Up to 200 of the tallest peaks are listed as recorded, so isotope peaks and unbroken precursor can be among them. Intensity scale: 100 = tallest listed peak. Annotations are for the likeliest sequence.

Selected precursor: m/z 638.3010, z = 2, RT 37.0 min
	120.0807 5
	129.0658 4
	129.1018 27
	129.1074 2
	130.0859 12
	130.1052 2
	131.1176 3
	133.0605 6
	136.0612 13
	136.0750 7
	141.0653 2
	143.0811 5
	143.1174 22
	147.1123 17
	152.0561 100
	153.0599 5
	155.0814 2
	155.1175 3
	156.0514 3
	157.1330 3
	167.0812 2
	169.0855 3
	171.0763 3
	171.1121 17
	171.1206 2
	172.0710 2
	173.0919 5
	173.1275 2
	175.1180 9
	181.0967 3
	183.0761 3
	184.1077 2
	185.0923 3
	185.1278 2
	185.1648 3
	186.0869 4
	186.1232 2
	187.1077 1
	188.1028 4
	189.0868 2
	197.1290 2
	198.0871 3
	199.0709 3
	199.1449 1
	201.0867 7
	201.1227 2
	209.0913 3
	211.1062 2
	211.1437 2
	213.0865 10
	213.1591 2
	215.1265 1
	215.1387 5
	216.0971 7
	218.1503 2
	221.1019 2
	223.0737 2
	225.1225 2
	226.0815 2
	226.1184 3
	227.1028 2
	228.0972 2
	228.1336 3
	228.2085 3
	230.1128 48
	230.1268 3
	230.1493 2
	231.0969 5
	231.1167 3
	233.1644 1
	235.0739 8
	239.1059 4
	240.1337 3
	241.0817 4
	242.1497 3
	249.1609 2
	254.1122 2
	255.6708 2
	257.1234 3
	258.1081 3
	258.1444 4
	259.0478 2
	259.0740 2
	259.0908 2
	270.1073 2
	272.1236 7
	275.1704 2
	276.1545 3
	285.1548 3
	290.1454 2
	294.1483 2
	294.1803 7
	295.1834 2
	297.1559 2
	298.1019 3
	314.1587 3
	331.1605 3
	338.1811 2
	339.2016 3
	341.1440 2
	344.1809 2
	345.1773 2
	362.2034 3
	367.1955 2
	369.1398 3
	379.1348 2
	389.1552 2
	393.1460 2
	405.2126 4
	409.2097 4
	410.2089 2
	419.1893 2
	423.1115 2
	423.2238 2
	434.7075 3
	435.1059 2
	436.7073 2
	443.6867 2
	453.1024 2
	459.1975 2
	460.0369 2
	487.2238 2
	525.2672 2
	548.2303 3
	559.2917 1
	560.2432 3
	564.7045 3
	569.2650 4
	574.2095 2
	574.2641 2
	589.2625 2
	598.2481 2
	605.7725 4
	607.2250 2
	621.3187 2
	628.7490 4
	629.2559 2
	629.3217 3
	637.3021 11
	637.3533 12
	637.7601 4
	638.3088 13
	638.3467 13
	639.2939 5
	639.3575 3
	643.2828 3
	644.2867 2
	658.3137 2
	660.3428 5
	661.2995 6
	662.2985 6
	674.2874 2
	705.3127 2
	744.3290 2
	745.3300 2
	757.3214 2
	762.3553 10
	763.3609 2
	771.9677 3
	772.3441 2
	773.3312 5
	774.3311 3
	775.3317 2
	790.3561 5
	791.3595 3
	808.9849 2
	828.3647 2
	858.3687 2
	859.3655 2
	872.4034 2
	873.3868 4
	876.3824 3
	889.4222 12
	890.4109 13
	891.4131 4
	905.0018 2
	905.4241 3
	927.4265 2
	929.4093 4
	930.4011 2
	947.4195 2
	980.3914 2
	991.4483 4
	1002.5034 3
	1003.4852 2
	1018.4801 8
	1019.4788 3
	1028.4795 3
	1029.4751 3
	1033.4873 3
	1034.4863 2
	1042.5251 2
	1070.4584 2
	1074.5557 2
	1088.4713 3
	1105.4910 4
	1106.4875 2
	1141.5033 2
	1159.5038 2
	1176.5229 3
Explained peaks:
- 133.0605: y1
- 230.1128: y2
- 331.1605: y3
- 569.2650: y5
- 991.4483: y9
- 1105.4910: y10
- 1176.5229: y11
- 171.1121: b2
- 285.1548: b3
- 213.0865: y2-NH3
- 487.2238: y9-H2O^2
- 1088.4713: y10-NH3
- 1159.5038: y11-NH3
- 927.4265: b9-H2O
- 1028.4795: b10-H2O
- 143.1174: a2
- 459.1975: int(SSFH)
- 120.0807: imm F
- 1029.4751: b10-H2O isotope
- 1106.4875: y10 isotope
Likeliest peptide: VANTSSFHTTPN (prob. 99%)
Modifications: none; Chemical formula: C54H82N16O20; Calculated mass: 1274.5891 Da; Mass error: -1.3 ppm; Bond coverage: 7 of 11; Order not fixed by the main ion series: T4-F7, H8-T9

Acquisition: The sample was obtained from Homo sapiens. Experimental condition: strain: MOLM-14; material: cells; genotype: NRAS G12C; extract: multiplexed kinase inhibitor bead enrichment. Enzymatic digestion was performed using trypsin. The fragmentation method was HCD, and the measurements were made on Q Exactive HF.